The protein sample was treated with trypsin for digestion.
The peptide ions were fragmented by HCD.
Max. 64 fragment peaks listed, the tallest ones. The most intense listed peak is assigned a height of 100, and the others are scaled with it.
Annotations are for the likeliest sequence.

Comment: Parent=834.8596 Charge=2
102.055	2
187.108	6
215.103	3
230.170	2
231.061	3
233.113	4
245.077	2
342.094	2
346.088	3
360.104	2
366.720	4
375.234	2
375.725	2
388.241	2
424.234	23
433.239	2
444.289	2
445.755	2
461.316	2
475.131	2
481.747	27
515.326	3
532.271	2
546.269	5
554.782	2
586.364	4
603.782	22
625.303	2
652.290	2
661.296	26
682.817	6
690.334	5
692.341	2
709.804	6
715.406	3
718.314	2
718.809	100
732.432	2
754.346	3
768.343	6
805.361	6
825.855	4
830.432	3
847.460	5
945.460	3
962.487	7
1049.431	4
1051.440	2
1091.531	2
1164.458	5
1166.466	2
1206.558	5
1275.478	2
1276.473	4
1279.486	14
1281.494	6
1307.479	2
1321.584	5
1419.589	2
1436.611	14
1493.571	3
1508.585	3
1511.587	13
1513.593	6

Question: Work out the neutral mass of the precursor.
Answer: The neutral mass is 1667.705 Da, from (m/z − 1.00728) × 2.

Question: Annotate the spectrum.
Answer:
immonium E	102.06
y2-H2O	215.10
DD internal	231.06
y2	233.11
ED internal	245.08
EDD-H2O internal	342.09
DDD internal	346.09
EDD internal	360.10
b1	461.32
DDED internal	475.13
b6++	481.75
b2-NH3	515.33
b7++	546.27
b3-NH3	586.36
b8++	603.78
b9-H2O++	652.29
b9++	661.30
b10-H2O++	709.80
b4-NH3	715.41
b10++	718.81
b4	732.43
b11++	768.34
prec-H2O++	825.86
b5-NH3	830.43
b5	847.46
b6-NH3	945.46
b6	962.49
b7	1091.53
b8	1206.56
b9	1321.58
b10-NH3	1419.59
b10	1436.61

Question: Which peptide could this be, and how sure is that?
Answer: (tmtpro)-RAAEDDEDDDVD
P(correct): 0.99

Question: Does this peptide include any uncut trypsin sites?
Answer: missed=1; after R1.

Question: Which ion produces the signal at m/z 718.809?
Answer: The annotation at m/z 718.809 is b10++, which stands for the first 10 residues (RAAEDDEDDD), charge 2+.

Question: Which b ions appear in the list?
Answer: b1, b4, b5, b6, b7, b8, b9, b10 and b11.

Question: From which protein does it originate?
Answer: Prothymosin alpha (PTMA, P06454, Homo sapiens), residues 90 to 101.